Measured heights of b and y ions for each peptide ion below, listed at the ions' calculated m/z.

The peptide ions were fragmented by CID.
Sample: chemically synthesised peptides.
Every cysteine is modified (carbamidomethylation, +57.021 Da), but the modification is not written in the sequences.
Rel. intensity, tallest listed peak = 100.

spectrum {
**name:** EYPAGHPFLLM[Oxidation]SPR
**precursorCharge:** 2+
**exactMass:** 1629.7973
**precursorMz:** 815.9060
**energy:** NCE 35
mz	I(rel)	Ion
1501.762	1	y13+
1456.693	1	b13+
1359.640	1	b12+
1338.699	6	y12+
1272.608	2	b11+
1241.646	4	y11+
1170.609	8	y10+
1125.573	2	b10+
1113.587	6	y9+
1012.489	3	b9+
976.528	100	y8+
899.405	2	b8+
879.476	4	y7+
752.336	14	b7+
751.385	15	y13++
732.407	5	y6+
680.324	1	b12++
669.853	80	y12++
655.283	31	b6+
621.327	2	y11++
619.323	7	y5+
585.808	5	y10++
563.290	1	b10++
557.297	3	y9++
518.225	2	b5+
506.239	3	y4+
488.768	1	y8++
461.203	1	b4+
450.206	1	b8++
440.241	1	y7++
390.166	1	b3+
359.204	3	y3+
293.113	3	b2+
272.172	1	y2+
}

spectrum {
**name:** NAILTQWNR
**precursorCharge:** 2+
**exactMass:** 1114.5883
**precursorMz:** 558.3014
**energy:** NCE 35
mz	I(rel)	Ion
941.484	5	b8+
930.516	25	y7+
827.441	9	b7+
817.432	100	y6+
704.347	45	y5+
641.362	8	b6+
603.300	13	y4+
513.303	8	b5+
501.280	3	y8++
475.241	19	y3+
465.761	14	y7++
412.255	24	b4+
409.219	1	y6++
299.171	61	b3+
289.162	8	y2+
186.087	6	b2+
175.119	3	y1+
}

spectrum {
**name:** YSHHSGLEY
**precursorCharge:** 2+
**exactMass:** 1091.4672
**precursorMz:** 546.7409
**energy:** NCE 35
mz	I(rel)	Ion
929.411	2	y8+
911.401	16	b8+
842.379	5	y7+
782.358	15	b7+
705.320	4	y6+
669.274	2	b6+
612.253	2	b5+
568.261	1	y5+
525.220	4	b4+
481.229	1	y4+
465.209	4	y8++
456.204	100	b8++
424.208	1	y3+
421.693	6	y7++
391.683	7	b7++
388.162	2	b3+
353.164	1	y6++
335.141	1	b6++
311.124	2	y2+
306.630	1	b5++
263.114	1	b4++
251.103	2	b2+
182.081	6	y1+
}

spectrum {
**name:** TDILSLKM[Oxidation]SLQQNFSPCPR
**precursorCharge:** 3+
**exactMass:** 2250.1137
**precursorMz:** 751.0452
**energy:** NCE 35
mz	I(rel)	Ion
1921.962	1	y16+
1722.873	1	b15+
1480.667	1	y12+
1374.730	1	b12+
1246.671	11	b11+
1246.600	11	y10+
1133.516	5	y9+
1118.613	19	b10+
1075.540	1	y18++
1039.008	2	b18++
1018.027	3	y17++
1005.529	21	b9+
1005.457	21	y8+
961.485	11	y16++
918.496	7	b8+
910.467	2	b16++
904.943	27	y15++
877.398	17	y7+
861.940	53	b15++
861.427	7	y14++
818.424	100	b14++
804.885	16	y13++
771.461	4	b7+
763.356	38	y6+
744.890	5	b13++
740.837	4	y12++
687.869	26	b12++
667.320	3	y11++
643.366	7	b6+
623.839	25	b11++
623.803	25	y10++
616.287	64	y5+
567.261	11	y9++
559.810	8	b10++
530.282	19	b5+
529.255	62	y4+
503.268	10	b9++
503.232	10	y8++
459.752	1	b8++
443.250	7	b4+
439.203	2	y7++
432.202	2	y3+
386.234	1	b7++
382.181	1	y6++
330.166	7	b3+
308.647	1	y5++
272.172	6	y2+
265.131	2	y4++
217.082	1	b2+
}

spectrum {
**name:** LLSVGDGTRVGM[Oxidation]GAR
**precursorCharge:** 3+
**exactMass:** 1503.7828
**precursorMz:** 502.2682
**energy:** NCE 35
mz	I(rel)	Ion
1055.584	1	b11+
998.563	1	b10+
899.495	1	b9+
863.452	1	y8+
762.404	1	y7+
743.393	1	b8+
696.357	6	y14++
665.843	1	b14++
639.815	100	y13++
606.303	1	y6+
596.299	7	y12++
585.324	1	b6+
546.764	22	y11++
528.296	1	b11++
518.254	4	y10++
507.234	1	y5+
470.297	1	b5+
460.740	6	y9++
450.251	2	b9++
450.213	2	y4+
432.229	1	y8++
413.276	1	b4+
381.706	1	y7++
314.207	2	b3+
303.655	1	y6++
303.178	1	y3+
254.121	1	y5++
246.156	1	y2+
227.175	14	b2+
225.610	1	y4++
175.119	1	y1+
152.092	1	y3++
}

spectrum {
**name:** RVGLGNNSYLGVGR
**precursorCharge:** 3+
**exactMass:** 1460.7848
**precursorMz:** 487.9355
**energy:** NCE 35
mz	I(rel)	Ion
1131.591	1	b11+
1074.569	1	b10+
979.496	1	y9+
961.485	8	b9+
865.453	1	y8+
798.422	8	b8+
751.410	5	y7+
711.390	4	b7+
664.378	35	y6+
653.349	1	y13++
644.344	2	b13++
615.833	23	b12++
603.815	1	y12++
597.347	4	b6+
575.304	1	y11++
566.299	16	b11++
537.788	77	b10++
518.762	1	y10++
501.314	84	y5+
490.251	1	y9++
483.304	1	b5+
481.246	7	b9++
433.230	4	y8++
426.282	2	b4+
399.714	43	b8++
388.230	100	y4+
376.208	3	y7++
356.198	8	b7++
332.692	11	y6++
331.209	10	y3+
313.198	1	b3+
299.177	1	b6++
256.177	1	b2+
251.161	12	y5++
242.156	1	b5++
232.140	12	y2+
175.119	1	y1+
166.108	1	y3++
157.103	1	b3++
}

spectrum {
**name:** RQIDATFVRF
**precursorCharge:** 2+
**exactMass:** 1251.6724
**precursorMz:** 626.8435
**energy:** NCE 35
mz	I(rel)	Ion
1096.579	12	y9+
968.520	6	y8+
931.500	12	b8+
855.436	6	y7+
832.431	16	b7+
740.409	98	y6+
685.363	7	b6+
669.372	3	y5+
584.315	3	b5+
568.324	2	y4+
544.304	53	b9++
513.278	100	b4+
484.764	1	y8++
466.253	1	b8++
428.222	1	y7++
421.256	1	y3+
416.719	1	b7++
398.251	3	b3+
343.185	1	b6++
335.190	1	y5++
322.187	2	y2+
292.661	1	b5++
285.167	2	b2+
}

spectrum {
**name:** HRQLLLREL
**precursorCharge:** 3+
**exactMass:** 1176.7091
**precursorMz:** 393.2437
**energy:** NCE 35
mz	I(rel)	Ion
917.579	1	b7+
884.556	2	y7+
761.478	1	b6+
756.498	4	y6+
648.394	5	b5+
643.414	27	y5+
535.310	23	b4+
530.330	100	y4+
523.815	15	b8++
520.832	25	y8++
459.293	7	b7++
422.226	6	b3+
417.246	23	y3+
381.243	15	b6++
324.701	38	b5++
322.211	4	y5++
294.167	11	b2+
268.159	51	b4++
265.668	3	y4++
261.145	1	y2+
211.617	17	b3++
209.126	1	y3++
147.587	5	b2++
132.102	3	y1+
}